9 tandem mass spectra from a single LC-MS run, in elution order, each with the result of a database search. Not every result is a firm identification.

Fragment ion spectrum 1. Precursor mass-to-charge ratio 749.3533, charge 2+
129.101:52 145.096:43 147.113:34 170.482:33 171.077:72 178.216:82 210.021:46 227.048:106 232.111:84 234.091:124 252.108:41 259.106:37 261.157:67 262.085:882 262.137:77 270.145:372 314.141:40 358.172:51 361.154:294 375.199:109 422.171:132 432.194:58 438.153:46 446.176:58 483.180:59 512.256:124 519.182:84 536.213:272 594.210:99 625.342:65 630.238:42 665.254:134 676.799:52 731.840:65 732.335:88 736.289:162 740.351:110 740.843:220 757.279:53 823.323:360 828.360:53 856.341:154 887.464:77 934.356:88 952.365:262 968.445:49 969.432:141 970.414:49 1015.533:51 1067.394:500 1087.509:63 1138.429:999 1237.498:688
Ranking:
1. QGC[Carbamidomethyl]HQYVIHNNK (very strong)
Mass error: -1.5 ppm | Matched intensity: 18% | Observed mass: 1496.692 Da
Assigned peaks: 129.10: y1-18; 147.11: y1; 261.16: y2; 358.17: y3-17; 375.20: y3; 483.18: b4; 512.26: y4; 594.21: b5-17; 625.34: y5; 740.35: prec-18^2; 740.84: prec-17^2; 757.28: b6-17; 856.34: b7-17; 968.45: b8-18; 969.43: b8-17; 1015.53: y8
Likely co-fragmented peptide: TC[Carbamidomethyl]VADESAENC[Carbamidomethyl]DK/2 at m/z 749.79, with 262.09: b2; 361.15: b3; 422.17: y3; 432.19: b4; 536.21: y4; 665.25: y5; 736.29: y6; 823.32: y7; 952.37: y8; 1067.39: y9; 1138.43: y10; 1237.50: y11

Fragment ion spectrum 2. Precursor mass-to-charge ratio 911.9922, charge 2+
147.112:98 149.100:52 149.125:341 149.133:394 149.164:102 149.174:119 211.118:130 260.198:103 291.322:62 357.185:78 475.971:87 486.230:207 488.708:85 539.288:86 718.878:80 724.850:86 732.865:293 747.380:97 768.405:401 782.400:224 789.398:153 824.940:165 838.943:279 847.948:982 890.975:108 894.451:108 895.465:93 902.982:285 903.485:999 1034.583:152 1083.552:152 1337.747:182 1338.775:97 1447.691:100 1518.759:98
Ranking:
1. AREEFRPTIYSNVIK (strong)
Mass error: -2.1 ppm | Matched intensity: 49% | Observed mass: 1821.970 Da
Assigned peaks: 147.11: y1; 211.12: b2-17; 260.20: y2; 357.19: b3; 486.23: b4; 732.87: b12^2; 782.40: b13^2; 789.40: b6; 838.94: b14^2; 902.98: prec-18^2; 903.49: prec-17^2; 1034.58: y9; 1083.55: b9-17; 1337.75: y11; 1447.69: b12-17

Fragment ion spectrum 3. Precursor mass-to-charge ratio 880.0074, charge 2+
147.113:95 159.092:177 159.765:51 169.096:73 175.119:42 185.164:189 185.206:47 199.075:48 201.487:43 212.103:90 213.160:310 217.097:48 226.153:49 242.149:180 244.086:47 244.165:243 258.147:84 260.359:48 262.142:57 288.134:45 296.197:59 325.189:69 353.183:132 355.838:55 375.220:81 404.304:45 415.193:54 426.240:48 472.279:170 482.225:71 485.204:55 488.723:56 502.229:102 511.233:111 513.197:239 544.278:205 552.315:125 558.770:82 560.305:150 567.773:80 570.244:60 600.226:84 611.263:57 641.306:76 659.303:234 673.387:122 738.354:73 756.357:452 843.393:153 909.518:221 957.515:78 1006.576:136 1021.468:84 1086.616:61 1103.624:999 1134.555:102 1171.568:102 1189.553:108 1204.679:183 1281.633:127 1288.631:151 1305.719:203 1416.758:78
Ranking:
1. VLLQTTPPHVIGQLDK (very strong)
Mass error: -2.1 ppm | Matched intensity: 38% | Observed mass: 1758.000 Da
Assigned peaks: 147.11: y1; 185.16: a2; 213.16: b2; 262.14: y2; 375.22: y3; 552.32: y10^2; 560.31: y5; 673.39: y6; 909.52: y8; 1006.58: y9; 1086.62: b10; 1103.62: y10; 1204.68: y11; 1305.72: y12; 1416.76: y13-17

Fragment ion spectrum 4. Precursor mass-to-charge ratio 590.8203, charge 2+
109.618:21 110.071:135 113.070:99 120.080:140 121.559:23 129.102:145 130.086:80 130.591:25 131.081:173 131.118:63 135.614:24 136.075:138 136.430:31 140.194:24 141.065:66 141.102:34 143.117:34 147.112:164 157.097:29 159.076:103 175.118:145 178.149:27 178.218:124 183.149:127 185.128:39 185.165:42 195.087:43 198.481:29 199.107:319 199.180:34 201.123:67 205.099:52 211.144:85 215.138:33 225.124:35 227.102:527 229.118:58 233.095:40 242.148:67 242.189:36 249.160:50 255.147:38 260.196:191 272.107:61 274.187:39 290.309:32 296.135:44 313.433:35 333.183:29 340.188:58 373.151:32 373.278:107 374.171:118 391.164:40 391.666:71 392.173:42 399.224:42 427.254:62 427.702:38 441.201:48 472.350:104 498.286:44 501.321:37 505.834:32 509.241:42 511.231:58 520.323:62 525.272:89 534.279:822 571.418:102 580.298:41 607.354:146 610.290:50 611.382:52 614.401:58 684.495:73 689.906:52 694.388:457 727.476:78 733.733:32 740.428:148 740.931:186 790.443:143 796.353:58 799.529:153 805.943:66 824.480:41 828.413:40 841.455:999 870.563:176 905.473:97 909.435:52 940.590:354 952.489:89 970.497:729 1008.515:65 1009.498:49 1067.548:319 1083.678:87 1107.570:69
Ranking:
1. IPEFSSFVVR (very strong)
Mass error: -2.3 ppm | Matched intensity: 40% | Observed mass: 1179.626 Da
Assigned peaks: 120.08: immonium F; 175.12: y1; 183.15: a2; 211.14: b2; 274.19: y2; 340.19: b3; 374.17: int PEF; 520.32: y4; 525.27: y9-18^2; 534.28: y9^2; 607.35: y5; 694.39: y6; 841.46: y7; 952.49: y8-18; 970.50: y8; 1067.55: y9

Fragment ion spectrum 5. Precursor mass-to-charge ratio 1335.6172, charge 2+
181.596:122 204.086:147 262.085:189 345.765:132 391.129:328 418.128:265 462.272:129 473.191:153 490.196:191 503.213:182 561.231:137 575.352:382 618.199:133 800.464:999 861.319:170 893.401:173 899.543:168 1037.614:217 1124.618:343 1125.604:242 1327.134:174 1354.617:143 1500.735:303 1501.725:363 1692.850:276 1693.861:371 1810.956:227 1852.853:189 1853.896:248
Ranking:
1. TC[Carbamidomethyl]EVAAWC[Carbamidomethyl]PVEDDTHVPQPAFLK (strong)
Mass error: -2.1 ppm | Matched intensity: 43% | Observed mass: 2669.220 Da
Assigned peaks: 262.09: b2; 391.13: b3; 490.20: b4; 561.23: b5; 575.35: y5; 800.46: y7; 899.54: y8; 1692.85: y15; 1693.86: y15 isotope

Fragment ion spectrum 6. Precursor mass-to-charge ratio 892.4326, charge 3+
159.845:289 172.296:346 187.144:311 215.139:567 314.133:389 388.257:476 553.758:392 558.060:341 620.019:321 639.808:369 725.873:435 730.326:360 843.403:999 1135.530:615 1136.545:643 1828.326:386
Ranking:
1. LTSDPTDIPVVC[Carbamidomethyl]LESDNGNIM[Oxidation]IQK (weak)
Observed mass: 2674.276 Da
Assigned peaks: 187.14: a2; 215.14: b2; 314.13: int DPT; 388.26: y3; 730.33: b7; 843.40: b8; 1135.53: y10

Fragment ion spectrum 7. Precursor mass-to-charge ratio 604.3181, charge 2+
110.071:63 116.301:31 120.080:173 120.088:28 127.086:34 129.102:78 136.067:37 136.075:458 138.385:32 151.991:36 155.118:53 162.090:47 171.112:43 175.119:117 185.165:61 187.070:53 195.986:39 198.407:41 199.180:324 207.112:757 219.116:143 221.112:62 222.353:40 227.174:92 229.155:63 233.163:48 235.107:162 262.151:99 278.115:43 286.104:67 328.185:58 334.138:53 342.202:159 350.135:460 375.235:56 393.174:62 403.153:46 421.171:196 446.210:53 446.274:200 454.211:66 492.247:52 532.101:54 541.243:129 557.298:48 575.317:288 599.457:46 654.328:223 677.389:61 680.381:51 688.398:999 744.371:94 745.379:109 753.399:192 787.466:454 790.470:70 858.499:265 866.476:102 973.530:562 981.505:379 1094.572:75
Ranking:
1. SFDAVLEALSR (very strong)
Mass error: -2.3 ppm | Matched intensity: 56% | Observed mass: 1206.622 Da
Assigned peaks: 120.08: immonium F; 171.11: int AV; 175.12: y1; 187.07: int DA; 207.11: a2; 235.11: b2; 262.15: y2; 334.14: int FDA; 350.14: b3; 375.24: y3; 393.17: a4; 421.17: b4; 446.27: y4; 575.32: y5; 688.40: y6; 787.47: y7; 858.50: y8; 973.53: y9
Likely co-fragmented peptide: ILDLVISC[Carbamidomethyl]FK/2 at m/z 604.34, with 227.17: b2; 342.20: b3; 454.21: y3; 541.24: y4; 654.33: y5; 753.40: y6; 866.48: y7; 981.51: y8

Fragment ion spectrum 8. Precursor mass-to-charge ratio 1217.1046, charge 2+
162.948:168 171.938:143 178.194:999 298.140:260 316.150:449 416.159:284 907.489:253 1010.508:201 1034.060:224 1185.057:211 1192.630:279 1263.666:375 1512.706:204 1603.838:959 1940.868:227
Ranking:
1. VTDVPC[Carbamidomethyl]ASPGSVAGLDLSQVTFGR (weak)
Observed mass: 2432.195 Da
Assigned peaks: 298.14: b3-18; 316.15: b3; 416.16: int PC[Carbamidomethyl]AS; 907.49: y8; 1192.63: y11; 1263.67: y12; 1603.84: y16

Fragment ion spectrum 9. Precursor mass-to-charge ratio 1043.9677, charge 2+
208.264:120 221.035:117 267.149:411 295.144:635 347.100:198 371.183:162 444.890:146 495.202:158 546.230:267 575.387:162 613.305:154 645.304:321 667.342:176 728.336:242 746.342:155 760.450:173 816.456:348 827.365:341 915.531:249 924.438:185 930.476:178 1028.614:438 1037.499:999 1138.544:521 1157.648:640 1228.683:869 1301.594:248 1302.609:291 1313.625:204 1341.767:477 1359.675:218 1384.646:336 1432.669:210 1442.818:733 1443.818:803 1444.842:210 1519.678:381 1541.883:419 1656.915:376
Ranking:
1. FFLC[Carbamidomethyl]SMYTPIC[Carbamidomethyl]LEDYK (very strong)
Mass error: -2.0 ppm | Matched intensity: 31% | Observed mass: 2085.921 Da
Assigned peaks: 267.15: a2; 295.14: b2; 613.31: int PIC[Carbamidomethyl]LE; 667.34: y5; 827.37: y6; 1037.50: y8; 1138.54: y9; 1301.59: y10; 1432.67: y11; 1519.68: y12
Likely co-fragmented peptide: KAC[Carbamidomethyl]ADVTLAELVSGLEVVGR/2 at m/z 1044.06, with 546.23: b5; 645.30: b6; 816.46: y8; 915.53: y9; 930.48: b9; 1028.61: y10; 1157.65: y11; 1228.68: y12; 1341.77: y13; 1442.82: y14; 1541.88: y15; 1656.92: y16

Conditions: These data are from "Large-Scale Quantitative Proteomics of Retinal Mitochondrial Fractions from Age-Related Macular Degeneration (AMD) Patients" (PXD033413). Sample from Homo sapiens. Experimental condition: material: retinal pigment epithelium, organelle-enriched fraction; clinical group: no AMD (Minnesota Grading System stage 1). The peptides result from digestion with trypsin. These spectra were measured on Orbitrap Fusion Lumos.